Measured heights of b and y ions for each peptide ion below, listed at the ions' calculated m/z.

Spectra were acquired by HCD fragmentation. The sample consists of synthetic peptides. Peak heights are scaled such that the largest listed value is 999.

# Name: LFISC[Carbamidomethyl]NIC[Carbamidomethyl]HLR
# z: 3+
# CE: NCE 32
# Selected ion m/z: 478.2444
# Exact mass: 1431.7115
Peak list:
> MZ=1059.48, i=629, annotation=y8
> MZ=972.45, i=280, annotation=y7
> MZ=812.42, i=579, annotation=y6
> MZ=698.38, i=330, annotation=y5
> MZ=660.32, i=100, annotation=y10^2
> MZ=586.79, i=320, annotation=y9^2
> MZ=585.29, i=779, annotation=y4
> MZ=530.24, i=999, annotation=y8^2
> MZ=486.73, i=410, annotation=y7^2
> MZ=425.26, i=360, annotation=y3
> MZ=406.71, i=80, annotation=y6^2
> MZ=288.20, i=260, annotation=y2
> MZ=261.16, i=599, annotation=b2
> MZ=175.12, i=320, annotation=y1

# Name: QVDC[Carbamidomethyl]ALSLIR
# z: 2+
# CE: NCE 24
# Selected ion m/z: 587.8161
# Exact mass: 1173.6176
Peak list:
> MZ=1046.57, i=90, annotation=y9
> MZ=947.50, i=999, annotation=y8
> MZ=887.43, i=20, annotation=b8
> MZ=832.47, i=250, annotation=y7
> MZ=687.31, i=20, annotation=b6
> MZ=672.44, i=509, annotation=y6
> MZ=601.40, i=679, annotation=y5
> MZ=574.23, i=20, annotation=b5
> MZ=523.79, i=20, annotation=y9^2
> MZ=503.19, i=20, annotation=b4
> MZ=488.32, i=989, annotation=y4
> MZ=474.25, i=160, annotation=y8^2
> MZ=416.74, i=120, annotation=y7^2
> MZ=401.29, i=190, annotation=y3
> MZ=343.16, i=180, annotation=b3
> MZ=288.20, i=210, annotation=y2
> MZ=228.13, i=310, annotation=b2
> MZ=175.12, i=260, annotation=y1

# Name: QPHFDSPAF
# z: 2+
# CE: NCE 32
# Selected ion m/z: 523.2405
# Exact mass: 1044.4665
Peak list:
> MZ=880.39, i=130, annotation=b8
> MZ=712.30, i=340, annotation=b6
> MZ=405.18, i=80, annotation=b7^2
> MZ=363.18, i=30, annotation=b3
> MZ=334.18, i=60, annotation=y3
> MZ=237.12, i=40, annotation=y2
> MZ=226.12, i=20, annotation=b2
> MZ=166.09, i=999, annotation=y1

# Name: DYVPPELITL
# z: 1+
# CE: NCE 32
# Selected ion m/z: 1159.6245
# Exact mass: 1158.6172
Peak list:
> MZ=927.48, i=40, annotation=b8
> MZ=881.53, i=10, annotation=y8
> MZ=814.40, i=50, annotation=b7
> MZ=782.47, i=999, annotation=y7
> MZ=685.41, i=40, annotation=y6
> MZ=475.22, i=20, annotation=b4
> MZ=378.17, i=20, annotation=b3
> MZ=279.10, i=60, annotation=b2

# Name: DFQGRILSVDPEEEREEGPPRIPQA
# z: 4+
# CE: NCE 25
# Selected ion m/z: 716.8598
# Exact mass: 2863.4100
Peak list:
> MZ=1131.58, i=110, annotation=b10
> MZ=1074.53, i=10, annotation=y19^2
> MZ=1043.99, i=10, annotation=b18^2
> MZ=1017.99, i=120, annotation=y18^2
> MZ=1016.55, i=60, annotation=b9
> MZ=974.47, i=60, annotation=y17^2
> MZ=925.79, i=40, annotation=b24^3
> MZ=924.94, i=290, annotation=y16^2
> MZ=917.48, i=110, annotation=b8
> MZ=886.43, i=10, annotation=b15^2
> MZ=868.11, i=270, annotation=y23^3
> MZ=867.43, i=999, annotation=y15^2
> MZ=850.76, i=20, annotation=b22^3
> MZ=835.48, i=20, annotation=y8
> MZ=830.45, i=120, annotation=b7
> MZ=825.43, i=210, annotation=y22^3
> MZ=818.90, i=70, annotation=y14^2
> MZ=754.38, i=90, annotation=y13^2
> MZ=717.37, i=969, annotation=b6
> MZ=689.86, i=40, annotation=y12^2
> MZ=681.40, i=30, annotation=y6
> MZ=679.34, i=20, annotation=b12^2
> MZ=625.34, i=20, annotation=y11^2
> MZ=616.96, i=80, annotation=y16^3
> MZ=604.28, i=30, annotation=b5
> MZ=578.62, i=529, annotation=y15^3
> MZ=566.29, i=80, annotation=b10^2
> MZ=508.78, i=30, annotation=b9^2
> MZ=459.25, i=90, annotation=b8^2
> MZ=415.73, i=40, annotation=b7^2
> MZ=391.16, i=40, annotation=b3
> MZ=389.73, i=20, annotation=y7^2
> MZ=359.19, i=20, annotation=b6^2
> MZ=315.17, i=20, annotation=y3
> MZ=263.10, i=110, annotation=b2

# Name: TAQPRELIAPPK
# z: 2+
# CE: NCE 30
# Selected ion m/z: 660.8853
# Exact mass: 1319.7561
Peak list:
> MZ=1077.61, i=30, annotation=b10
> MZ=1020.62, i=60, annotation=y9
> MZ=980.55, i=999, annotation=b9
> MZ=909.52, i=170, annotation=b8
> MZ=796.43, i=60, annotation=b7
> MZ=683.35, i=50, annotation=b6
> MZ=610.36, i=20, annotation=y11^2
> MZ=587.83, i=10, annotation=b11^2
> MZ=574.84, i=30, annotation=y10^2
> MZ=539.31, i=40, annotation=b10^2
> MZ=510.81, i=30, annotation=y9^2
> MZ=490.78, i=60, annotation=b9^2
> MZ=455.26, i=50, annotation=b8^2
> MZ=412.26, i=110, annotation=y4
> MZ=398.72, i=30, annotation=b7^2
> MZ=341.22, i=809, annotation=y3
> MZ=301.15, i=10, annotation=b3
> MZ=244.17, i=160, annotation=y2
> MZ=173.09, i=20, annotation=b2
> MZ=147.11, i=40, annotation=y1

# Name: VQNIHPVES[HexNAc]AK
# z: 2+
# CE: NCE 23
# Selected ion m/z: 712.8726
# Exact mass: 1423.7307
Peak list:
> MZ=1197.61, i=300, annotation=y9
> MZ=1083.57, i=50, annotation=y8
> MZ=970.48, i=569, annotation=y7
> MZ=917.48, i=200, annotation=b8
> MZ=833.43, i=639, annotation=y6
> MZ=788.44, i=60, annotation=b7
> MZ=663.34, i=80, annotation=y10^2
> MZ=637.30, i=50, annotation=y4
> MZ=599.31, i=370, annotation=y9^2
> MZ=592.32, i=999, annotation=b5
> MZ=508.26, i=50, annotation=y3
> MZ=455.26, i=390, annotation=b4
> MZ=342.18, i=430, annotation=b3
> MZ=228.13, i=460, annotation=b2
> MZ=218.15, i=40, annotation=y2
> MZ=147.11, i=70, annotation=y1

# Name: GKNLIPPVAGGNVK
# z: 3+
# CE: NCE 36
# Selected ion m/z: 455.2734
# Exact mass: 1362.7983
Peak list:
> MZ=838.48, i=110, annotation=y9
> MZ=741.43, i=410, annotation=y8
> MZ=644.37, i=320, annotation=y7
> MZ=623.39, i=160, annotation=b6
> MZ=545.30, i=999, annotation=y6
> MZ=526.33, i=280, annotation=b5
> MZ=474.27, i=390, annotation=y5
> MZ=419.74, i=170, annotation=y9^2
> MZ=417.25, i=100, annotation=y4
> MZ=413.25, i=280, annotation=b4
> MZ=371.22, i=260, annotation=y8^2
> MZ=360.72, i=40, annotation=b7^2
> MZ=360.22, i=60, annotation=y3
> MZ=312.20, i=150, annotation=b6^2
> MZ=300.17, i=180, annotation=b3
> MZ=246.18, i=110, annotation=y2
> MZ=186.12, i=180, annotation=b2
> MZ=147.11, i=160, annotation=y1

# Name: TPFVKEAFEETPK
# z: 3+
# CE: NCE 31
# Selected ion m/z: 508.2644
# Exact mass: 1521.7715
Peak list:
> MZ=1177.61, i=120, annotation=y10
> MZ=1078.54, i=300, annotation=y9
> MZ=950.45, i=599, annotation=y8
> MZ=821.40, i=440, annotation=y7
> MZ=750.37, i=500, annotation=y6
> MZ=711.37, i=440, annotation=y12^2
> MZ=702.38, i=240, annotation=b6
> MZ=662.84, i=939, annotation=y11^2
> MZ=603.30, i=599, annotation=y5
> MZ=589.79, i=480, annotation=b10^2
> MZ=589.31, i=619, annotation=y10^2
> MZ=539.77, i=799, annotation=y9^2
> MZ=474.26, i=360, annotation=y4
> MZ=460.75, i=100, annotation=b8^2
> MZ=375.69, i=180, annotation=y6^2
> MZ=346.18, i=140, annotation=b3
> MZ=345.21, i=340, annotation=y3
> MZ=244.17, i=999, annotation=y2
> MZ=199.11, i=579, annotation=b2
> MZ=147.11, i=639, annotation=y1

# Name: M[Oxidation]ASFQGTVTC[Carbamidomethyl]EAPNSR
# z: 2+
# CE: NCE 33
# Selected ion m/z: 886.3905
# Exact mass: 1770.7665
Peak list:
> MZ=1624.74, i=20, annotation=y15
> MZ=1553.70, i=130, annotation=y14
> MZ=1466.67, i=260, annotation=y13
> MZ=1319.60, i=350, annotation=y12
> MZ=1299.53, i=30, annotation=b12
> MZ=1191.54, i=999, annotation=y11
> MZ=1134.52, i=220, annotation=y10
> MZ=1033.47, i=310, annotation=y9
> MZ=934.40, i=709, annotation=y8
> MZ=838.38, i=20, annotation=b8
> MZ=833.36, i=280, annotation=y7
> MZ=673.33, i=130, annotation=y6
> MZ=660.30, i=20, annotation=y12^2
> MZ=638.26, i=30, annotation=b6
> MZ=581.24, i=70, annotation=b5
> MZ=544.28, i=410, annotation=y5
> MZ=517.24, i=30, annotation=y9^2
> MZ=473.25, i=669, annotation=y4
> MZ=453.18, i=40, annotation=b4
> MZ=376.19, i=30, annotation=y3
> MZ=306.11, i=220, annotation=b3
> MZ=262.15, i=40, annotation=y2
> MZ=219.08, i=749, annotation=b2
> MZ=175.12, i=70, annotation=y1

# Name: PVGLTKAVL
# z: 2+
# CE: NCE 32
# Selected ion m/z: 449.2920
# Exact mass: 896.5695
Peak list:
> MZ=800.52, i=365, annotation=y8
> MZ=766.48, i=143, annotation=b8
> MZ=701.46, i=650, annotation=y7
> MZ=667.41, i=428, annotation=b7
> MZ=644.43, i=79, annotation=y6
> MZ=596.38, i=206, annotation=b6
> MZ=531.35, i=285, annotation=y5
> MZ=468.28, i=143, annotation=b5
> MZ=430.30, i=349, annotation=y4
> MZ=383.74, i=143, annotation=b8^2
> MZ=367.23, i=206, annotation=b4
> MZ=334.21, i=270, annotation=b7^2
> MZ=298.69, i=48, annotation=b6^2
> MZ=254.15, i=476, annotation=b3
> MZ=231.17, i=206, annotation=y2
> MZ=197.13, i=999, annotation=b2
> MZ=132.10, i=380, annotation=y1

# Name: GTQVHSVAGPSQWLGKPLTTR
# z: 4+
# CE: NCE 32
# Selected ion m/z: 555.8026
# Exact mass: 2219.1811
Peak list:
> MZ=1199.69, i=10, annotation=y10
> MZ=1071.63, i=130, annotation=y9
> MZ=918.00, i=30, annotation=y17^2
> MZ=885.55, i=240, annotation=y8
> MZ=849.47, i=90, annotation=y16^2
> MZ=837.42, i=110, annotation=b9
> MZ=805.95, i=60, annotation=y15^2
> MZ=780.40, i=100, annotation=b8
> MZ=772.47, i=599, annotation=y7
> MZ=756.42, i=330, annotation=y14^2
> MZ=720.90, i=380, annotation=y13^2
> MZ=715.45, i=70, annotation=y6
> MZ=709.36, i=60, annotation=b7
> MZ=692.39, i=280, annotation=y12^2
> MZ=688.04, i=40, annotation=y19^3
> MZ=682.70, i=290, annotation=b20^3
> MZ=645.36, i=40, annotation=y18^3
> MZ=643.86, i=210, annotation=y11^2
> MZ=612.34, i=120, annotation=y17^3
> MZ=610.29, i=60, annotation=b6
> MZ=600.35, i=70, annotation=y10^2
> MZ=587.35, i=999, annotation=y5
> MZ=536.32, i=370, annotation=y9^2
> MZ=523.26, i=20, annotation=b5
> MZ=490.30, i=50, annotation=y4
> MZ=480.94, i=40, annotation=y13^3
> MZ=461.93, i=210, annotation=y12^3
> MZ=443.28, i=170, annotation=y8^2
> MZ=386.74, i=80, annotation=y7^2
> MZ=386.20, i=10, annotation=b4
> MZ=377.21, i=90, annotation=y3
> MZ=358.23, i=40, annotation=y6^2
> MZ=357.88, i=10, annotation=y9^3
> MZ=355.19, i=10, annotation=b7^2
> MZ=294.18, i=200, annotation=y5^2
> MZ=287.14, i=20, annotation=b3
> MZ=276.17, i=20, annotation=y2
> MZ=175.12, i=90, annotation=y1
> MZ=159.08, i=210, annotation=b2

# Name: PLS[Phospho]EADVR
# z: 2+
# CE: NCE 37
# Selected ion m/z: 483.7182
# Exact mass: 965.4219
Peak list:
> MZ=756.29, i=20, annotation=y6
> MZ=589.29, i=80, annotation=y5
> MZ=460.25, i=90, annotation=y4
> MZ=389.21, i=30, annotation=y3
> MZ=378.14, i=30, annotation=b3
> MZ=274.19, i=999, annotation=y2
> MZ=211.14, i=80, annotation=b2
> MZ=175.12, i=390, annotation=y1

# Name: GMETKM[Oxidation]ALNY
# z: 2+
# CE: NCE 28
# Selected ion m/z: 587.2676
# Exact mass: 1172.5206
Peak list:
> MZ=992.45, i=460, annotation=b9
> MZ=985.47, i=460, annotation=y8
> MZ=878.41, i=999, annotation=b8
> MZ=856.42, i=400, annotation=y7
> MZ=765.33, i=659, annotation=b7
> MZ=755.38, i=190, annotation=y6
> MZ=694.29, i=140, annotation=b6
> MZ=627.28, i=40, annotation=y5
> MZ=547.25, i=110, annotation=b5
> MZ=496.73, i=140, annotation=b9^2
> MZ=493.24, i=30, annotation=y8^2
> MZ=439.71, i=70, annotation=b8^2
> MZ=419.16, i=120, annotation=b4
> MZ=409.21, i=80, annotation=y3
> MZ=383.17, i=100, annotation=b7^2
> MZ=347.65, i=20, annotation=b6^2
> MZ=318.11, i=200, annotation=b3
> MZ=296.12, i=889, annotation=y2
> MZ=189.07, i=569, annotation=b2
> MZ=182.08, i=779, annotation=y1